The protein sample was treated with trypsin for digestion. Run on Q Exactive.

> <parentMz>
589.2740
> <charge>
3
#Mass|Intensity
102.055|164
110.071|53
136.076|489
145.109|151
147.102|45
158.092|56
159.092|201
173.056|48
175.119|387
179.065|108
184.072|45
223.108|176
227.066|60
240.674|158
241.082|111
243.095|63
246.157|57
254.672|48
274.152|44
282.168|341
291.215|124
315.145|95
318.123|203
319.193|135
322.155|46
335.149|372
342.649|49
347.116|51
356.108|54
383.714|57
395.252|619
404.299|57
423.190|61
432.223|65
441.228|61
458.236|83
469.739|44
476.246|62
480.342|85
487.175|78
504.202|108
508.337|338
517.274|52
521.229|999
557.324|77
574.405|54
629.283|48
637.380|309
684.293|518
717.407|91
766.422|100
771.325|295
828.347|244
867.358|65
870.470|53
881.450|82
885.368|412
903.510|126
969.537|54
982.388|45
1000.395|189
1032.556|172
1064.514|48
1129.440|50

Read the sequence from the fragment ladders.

The precursor is at m/z 589.2740, its charge is 3+, and its neutral mass is 1764.800 Da.

Take water plus a proton (19.018) as the start and read the y series from the C-terminus:
y1 175.119: +156.101 = R
y2 335.149: +160.030 = C(+57.02)
y3 521.229: +186.080 = W
y4 684.293: +163.064 = Y
y5 771.325: +87.032 = S
y6 828.347: +57.022 = G
y7 885.368: +57.021 = G
y8 1000.395: +115.027 = D
y9 1129.440: +129.045 = E
From the end of the y ladder to the whole peptide (MH+): 636.37 = a gap that this step does not resolve

b series, N-terminal residue first, counted from a proton (1.007):
b1 282.168: +281.161 = H with the terminal +144.10
b2 395.252: +113.084 = L/I
b3 508.337: +113.085 = L/I
b4 637.380: +129.043 = E
b5 766.422: +129.042 = E
b6 881.450: +115.028 = D

Peptide: (+144.10)-HLLEEDGGSYWC(+57.02)R | calculated mass: 1764.801 Da. These steps cannot tell L from I.

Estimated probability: 99%
Peak assignments: 102.06 immonium E; 110.07 immonium H; 136.08 immonium Y; 145.11 whole tag; 158.09 y1-NH3; 159.09 immonium W; 173.06 int. DG; 175.12 y1; 254.67 b3++; 282.17 b1; 318.12 y2-NH3; 319.19 b4++; 335.15 y2; 342.65 y4++; 347.12 int. WC(+57.02); 383.71 b5++; 395.25 b2; 432.22 b6-H2O++; 441.23 b6++; 469.74 b7++; 480.34 a3; 504.20 y3-NH3; 508.34 b3; 521.23 y3; 637.38 b4; 684.29 y4; 766.42 b5; 771.33 y5; 828.35 y6; 867.36 y7-H2O; 881.45 b6; 885.37 y7; 982.39 y8-H2O; 1000.40 y8; 1064.51 b9-H2O; 1129.44 y9